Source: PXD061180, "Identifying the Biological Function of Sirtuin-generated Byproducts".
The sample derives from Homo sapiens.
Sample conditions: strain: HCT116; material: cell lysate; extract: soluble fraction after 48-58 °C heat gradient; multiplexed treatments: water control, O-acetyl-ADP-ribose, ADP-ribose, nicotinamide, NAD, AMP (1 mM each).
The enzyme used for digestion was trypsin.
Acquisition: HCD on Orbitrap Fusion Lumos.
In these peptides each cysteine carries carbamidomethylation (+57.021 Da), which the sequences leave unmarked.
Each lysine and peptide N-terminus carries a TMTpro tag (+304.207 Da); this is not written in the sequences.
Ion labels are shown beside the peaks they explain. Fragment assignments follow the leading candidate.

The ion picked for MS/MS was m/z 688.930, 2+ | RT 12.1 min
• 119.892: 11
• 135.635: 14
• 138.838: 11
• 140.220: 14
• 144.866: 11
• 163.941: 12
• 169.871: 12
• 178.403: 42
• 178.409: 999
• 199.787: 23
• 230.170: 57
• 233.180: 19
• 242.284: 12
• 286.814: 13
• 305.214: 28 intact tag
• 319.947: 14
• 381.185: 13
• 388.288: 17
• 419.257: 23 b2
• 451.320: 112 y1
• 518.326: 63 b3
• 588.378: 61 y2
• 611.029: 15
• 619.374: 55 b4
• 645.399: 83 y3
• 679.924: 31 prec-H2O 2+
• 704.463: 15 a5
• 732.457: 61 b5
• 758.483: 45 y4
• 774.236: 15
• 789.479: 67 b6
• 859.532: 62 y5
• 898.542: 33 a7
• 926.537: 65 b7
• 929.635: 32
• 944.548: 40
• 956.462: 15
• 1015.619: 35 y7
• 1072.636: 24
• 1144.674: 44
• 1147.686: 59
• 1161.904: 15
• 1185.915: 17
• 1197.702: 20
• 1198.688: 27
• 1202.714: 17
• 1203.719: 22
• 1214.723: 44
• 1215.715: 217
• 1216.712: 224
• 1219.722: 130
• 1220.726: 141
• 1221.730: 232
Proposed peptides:
#1 GGVTLGHK: 99%
Modifications: only the fixed ones; Monoisotopic mass: 1375.8433 Da; Matched intensity: 24%; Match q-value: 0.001; Protein: Sorbitol dehydrogenase (SORD, Q00796); Organism: Homo sapiens; Observed mass: 1375.845 Da; Order not fixed by the main ion series: none